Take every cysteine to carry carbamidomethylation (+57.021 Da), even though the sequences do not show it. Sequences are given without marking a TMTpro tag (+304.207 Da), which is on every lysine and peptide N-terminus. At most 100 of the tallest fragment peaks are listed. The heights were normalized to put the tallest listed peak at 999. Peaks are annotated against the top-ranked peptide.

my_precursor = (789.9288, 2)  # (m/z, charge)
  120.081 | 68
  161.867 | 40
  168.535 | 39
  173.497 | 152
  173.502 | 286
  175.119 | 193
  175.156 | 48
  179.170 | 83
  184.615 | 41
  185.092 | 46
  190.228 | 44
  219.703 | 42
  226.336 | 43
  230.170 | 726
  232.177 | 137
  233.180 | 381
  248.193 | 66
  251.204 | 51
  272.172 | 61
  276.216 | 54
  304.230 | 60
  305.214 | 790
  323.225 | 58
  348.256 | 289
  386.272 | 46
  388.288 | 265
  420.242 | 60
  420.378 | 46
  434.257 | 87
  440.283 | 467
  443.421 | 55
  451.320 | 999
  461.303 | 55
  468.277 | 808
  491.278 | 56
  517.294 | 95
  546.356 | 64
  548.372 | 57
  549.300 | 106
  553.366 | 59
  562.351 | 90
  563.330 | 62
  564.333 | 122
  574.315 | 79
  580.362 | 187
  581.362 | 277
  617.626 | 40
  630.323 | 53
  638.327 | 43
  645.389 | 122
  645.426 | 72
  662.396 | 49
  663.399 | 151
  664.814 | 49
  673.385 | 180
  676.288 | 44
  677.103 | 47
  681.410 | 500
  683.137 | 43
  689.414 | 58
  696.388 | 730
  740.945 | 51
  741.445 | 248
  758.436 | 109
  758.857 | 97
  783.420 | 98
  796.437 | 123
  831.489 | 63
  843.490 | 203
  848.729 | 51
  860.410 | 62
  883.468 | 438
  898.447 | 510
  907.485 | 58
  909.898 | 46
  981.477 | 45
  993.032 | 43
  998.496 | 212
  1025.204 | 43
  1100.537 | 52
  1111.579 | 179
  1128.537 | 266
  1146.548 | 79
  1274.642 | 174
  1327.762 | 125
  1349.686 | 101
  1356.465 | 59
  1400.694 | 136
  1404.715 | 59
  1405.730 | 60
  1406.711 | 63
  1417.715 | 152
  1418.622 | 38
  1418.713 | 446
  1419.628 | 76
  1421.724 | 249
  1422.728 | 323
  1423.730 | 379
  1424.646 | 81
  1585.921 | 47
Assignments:
- 451.320: y1 +K
- 580.362: y2 +E
- 681.410: y3 +T
- 796.437: y4 +D
- 883.468: y5 +S
- 998.496: y6 +D
- 1111.579: y7 +L
- 468.277: b1 +Y
- 581.362: b2 +L
- 696.388: b3 +D
- 783.420: b4 +S
- 898.447: b5 +D
- 1128.537: b7 +TE
- 562.351: y2-H2O
- 563.330: y2-NH3
- 663.399: y3-H2O
- 981.477: b6-H2O
- 440.283: a1
- 553.366: a2
- 1100.537: a7
- 305.214: cleaved tag
Top candidate: YLDSDTEK
Match confidence: 0.99
Formula: C57[13C]14H113N11[15N]4O24 | Theoretical neutral mass: 1577.8434 Da | Precursor error: -0.2 ppm | Order not shown by the fragments: none

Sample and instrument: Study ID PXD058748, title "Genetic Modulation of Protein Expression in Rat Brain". The biological source of the sample is Rattus norvegicus. Conditions of this sample: material: whole brain. Protein cleavage by trypsin. The measurements used Orbitrap Fusion as the mass spectrometer and HCD for fragmentation.